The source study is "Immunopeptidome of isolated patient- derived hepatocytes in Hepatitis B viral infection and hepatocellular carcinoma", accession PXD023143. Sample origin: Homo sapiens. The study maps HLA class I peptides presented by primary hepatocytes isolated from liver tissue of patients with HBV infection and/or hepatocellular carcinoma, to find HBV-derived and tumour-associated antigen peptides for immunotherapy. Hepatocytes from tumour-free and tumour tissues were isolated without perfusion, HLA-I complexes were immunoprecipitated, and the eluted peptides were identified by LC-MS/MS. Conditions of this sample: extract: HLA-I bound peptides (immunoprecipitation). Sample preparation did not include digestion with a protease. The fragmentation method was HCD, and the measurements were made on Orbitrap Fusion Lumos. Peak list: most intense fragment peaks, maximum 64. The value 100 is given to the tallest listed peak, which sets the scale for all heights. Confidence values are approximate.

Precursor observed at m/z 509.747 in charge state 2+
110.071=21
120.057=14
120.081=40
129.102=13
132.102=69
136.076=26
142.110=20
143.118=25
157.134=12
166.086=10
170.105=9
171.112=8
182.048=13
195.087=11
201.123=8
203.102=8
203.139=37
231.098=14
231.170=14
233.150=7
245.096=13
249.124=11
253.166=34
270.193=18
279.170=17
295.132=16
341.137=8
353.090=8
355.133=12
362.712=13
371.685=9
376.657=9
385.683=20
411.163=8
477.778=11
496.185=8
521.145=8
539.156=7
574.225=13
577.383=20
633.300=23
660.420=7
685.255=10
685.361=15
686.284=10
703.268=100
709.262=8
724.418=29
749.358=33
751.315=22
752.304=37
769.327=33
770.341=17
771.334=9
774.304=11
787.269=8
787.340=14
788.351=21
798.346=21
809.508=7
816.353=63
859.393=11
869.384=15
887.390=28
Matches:
1. GHSEYELAI (confidence 99%)
Modifications: none | Elemental formula: C45H67N11O16 | Explained intensity: 36% | Backbone bonds with an ion: 6 of 8 | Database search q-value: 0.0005 | Taxon: Homo sapiens | Order not shown by the fragments: G1-H2, S3-E4
Identified fragments: b6 at 703.268; y1 at 132.102; b7 at 816.353; y2 at 203.139; b8 at 887.390; immonium Y at 136.076; b7-18 at 798.346; immonium H at 110.071; b8-18 at 869.384; b5 at 574.225; a8 at 859.393; b2 at 195.087; b6-18 at 685.255; b4 at 411.163